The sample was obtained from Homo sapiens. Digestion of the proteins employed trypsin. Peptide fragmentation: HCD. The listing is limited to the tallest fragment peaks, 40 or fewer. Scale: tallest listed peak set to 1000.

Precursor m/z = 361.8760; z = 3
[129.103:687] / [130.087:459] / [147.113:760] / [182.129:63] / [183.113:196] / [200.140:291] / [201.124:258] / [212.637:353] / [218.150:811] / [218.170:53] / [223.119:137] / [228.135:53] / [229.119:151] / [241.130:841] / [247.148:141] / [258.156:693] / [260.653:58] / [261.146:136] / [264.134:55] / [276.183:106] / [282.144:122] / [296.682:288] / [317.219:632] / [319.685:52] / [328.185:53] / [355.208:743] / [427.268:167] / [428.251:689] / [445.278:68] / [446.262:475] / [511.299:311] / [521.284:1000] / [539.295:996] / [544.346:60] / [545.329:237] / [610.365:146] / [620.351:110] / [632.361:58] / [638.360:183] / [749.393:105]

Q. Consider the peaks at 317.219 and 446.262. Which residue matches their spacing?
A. The gap is 129.043, which matches glutamine (Q) with deamidation, residue mass 129.043.

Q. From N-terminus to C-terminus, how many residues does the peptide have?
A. It has 10 residues.

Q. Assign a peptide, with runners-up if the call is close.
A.
1) TRPPSVQ[+0.9840]VAK | very strong

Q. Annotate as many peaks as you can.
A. b5-18 521.284 | b5 539.295 | b2-17 241.130 | y2 218.150 | y1 147.113 | b3 355.208 | b2 258.156 | y4-18 428.251 | y1-18 129.103 | y3 317.219 | y4 446.262 | y1-17 130.087 | a5 511.299 | y2-18 200.140 | y2-17 201.124 | y5 545.329 | b6 638.360 | int. VQ[+0.9840] 229.119 | a6 610.365 | b5-18^2 261.146 | int. PPS 282.144 | b6-18 620.351 | b7-18 749.393 | y6 632.361 | int. PPS-18 264.134 | int. VQ[+0.9840]V 328.185 | b6^2 319.685

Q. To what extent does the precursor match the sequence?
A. Theoretical m/z 361.8767; mass error -2.1 ppm.

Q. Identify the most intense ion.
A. m/z 521.284 corresponds to b5-18, i.e. the first 5 residues (TRPPS), charge 1+ after loss of water.

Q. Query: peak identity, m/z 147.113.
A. Peak m/z 147.113 -> y1: the last residue (K), charge 1+.